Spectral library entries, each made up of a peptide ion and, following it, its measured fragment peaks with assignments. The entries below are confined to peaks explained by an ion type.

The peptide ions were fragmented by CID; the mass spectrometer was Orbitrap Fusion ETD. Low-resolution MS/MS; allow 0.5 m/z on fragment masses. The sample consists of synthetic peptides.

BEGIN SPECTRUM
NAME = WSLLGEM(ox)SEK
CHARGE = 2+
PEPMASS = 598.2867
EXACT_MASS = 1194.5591
m/z (Th),Int.,Ion
256.10,0.064,b2-H2O
274.04,0.098,b2
363.09,0.042,y3
369.21,0.312,b3-H2O
370.16,0.048,b3-H2O isotope
387.10,0.117,b3
461.61,0.067,y8++
472.22,0.136,a4
482.19,0.056,b4-H2O
500.18,0.245,b4
505.20,0.050,y9++
510.17,0.089,y4
588.99,0.402,precursor-H2O++
639.16,0.091,y5
696.23,1.000,y6
697.19,0.157,y6 isotope
809.26,0.439,y7
810.30,0.094,y7 isotope
922.35,0.472,y8
923.32,0.133,y8 isotope
1009.39,0.125,y9
1010.45,0.043,y9 isotope
1049.37,0.065,b9
END SPECTRUM
Confidence in the match: 0.99